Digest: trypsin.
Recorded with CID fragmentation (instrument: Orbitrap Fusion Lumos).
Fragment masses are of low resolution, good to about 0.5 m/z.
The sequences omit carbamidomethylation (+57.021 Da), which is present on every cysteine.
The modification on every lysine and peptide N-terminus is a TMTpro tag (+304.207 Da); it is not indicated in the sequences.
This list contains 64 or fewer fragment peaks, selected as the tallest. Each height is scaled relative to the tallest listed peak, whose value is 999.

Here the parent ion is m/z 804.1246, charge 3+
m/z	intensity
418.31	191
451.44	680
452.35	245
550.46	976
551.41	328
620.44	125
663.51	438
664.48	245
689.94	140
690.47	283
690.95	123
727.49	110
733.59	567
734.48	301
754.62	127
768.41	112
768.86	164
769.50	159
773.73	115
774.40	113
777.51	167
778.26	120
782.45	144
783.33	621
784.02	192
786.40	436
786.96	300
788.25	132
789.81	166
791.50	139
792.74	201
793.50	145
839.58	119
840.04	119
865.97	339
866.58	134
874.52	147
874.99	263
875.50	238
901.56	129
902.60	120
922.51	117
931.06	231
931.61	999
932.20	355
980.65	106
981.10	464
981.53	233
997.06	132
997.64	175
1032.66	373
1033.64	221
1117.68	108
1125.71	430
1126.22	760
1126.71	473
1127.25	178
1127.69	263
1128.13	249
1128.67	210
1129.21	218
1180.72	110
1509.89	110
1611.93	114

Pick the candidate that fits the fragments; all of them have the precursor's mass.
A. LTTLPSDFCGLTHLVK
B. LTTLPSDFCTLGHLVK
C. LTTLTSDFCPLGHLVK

Choice A, LTTLPSDFCGLTHLVK.

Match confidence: very strong
Assignments:
418.31: b1
451.44: y1
452.35: y1 isotope
550.46: y2
551.41: y2 isotope
620.44: b3
663.51: y3
664.48: y3 isotope
689.94: y9++ or b10-H2O++
733.59: b4
734.48: b4 isotope
839.58: y12++
874.52: b13++
901.56: y5
931.06: b14++
980.65: b15++
997.06: y15++
1032.66: b7
1033.64: b7 isotope
1509.89: b11